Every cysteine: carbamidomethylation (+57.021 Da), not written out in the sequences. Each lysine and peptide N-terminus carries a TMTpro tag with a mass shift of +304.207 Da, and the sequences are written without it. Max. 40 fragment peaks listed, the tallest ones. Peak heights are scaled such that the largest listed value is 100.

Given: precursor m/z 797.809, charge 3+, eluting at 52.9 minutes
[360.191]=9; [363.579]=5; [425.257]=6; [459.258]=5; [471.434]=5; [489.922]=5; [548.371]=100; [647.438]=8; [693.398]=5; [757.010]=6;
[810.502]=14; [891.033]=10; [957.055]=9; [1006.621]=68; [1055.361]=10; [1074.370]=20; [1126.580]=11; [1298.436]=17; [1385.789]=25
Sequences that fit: {"KYQEEVPVYVPK": "90%"}
Modified residues: only the fixed ones | Intensity explained: 69% | Bonds covered: 4 of 11 | Observed mass: 2390.405 Da
Ion assignments:
[360.191]=9 "internal-PVY"; [363.579]=5 "n/a"; [425.257]=6 "n/a"; [459.258]=5 "internal-VPVY"; [471.434]=5 "n/a"; [489.922]=5 "n/a"; [548.371]=100 "y2"; [647.438]=8 "y3"; [693.398]=5 "b6++"; [757.010]=6 "n/a";
[810.502]=14 "y4"; [891.033]=10 "n/a"; [957.055]=9 "n/a"; [1006.621]=68 "y6"; [1055.361]=10 "n/a"; [1074.370]=20 "n/a"; [1126.580]=11 "n/a"; [1298.436]=17 "n/a"; [1385.789]=25 "b6"

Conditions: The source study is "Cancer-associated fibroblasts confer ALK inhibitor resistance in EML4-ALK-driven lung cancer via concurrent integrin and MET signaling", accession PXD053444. Species sampled: Homo sapiens. The sample: run type: fraction series; extract: whole proteome (no phospho-enrichment); tmt channels: vehicle (DMSO) or ALK inhibitor (AL1), monoculture or coculture with fibroblasts, 4 replicates each; fraction: 18. The protein sample was treated with trypsin for digestion. Tandem mass spectra were obtained on Q Exactive.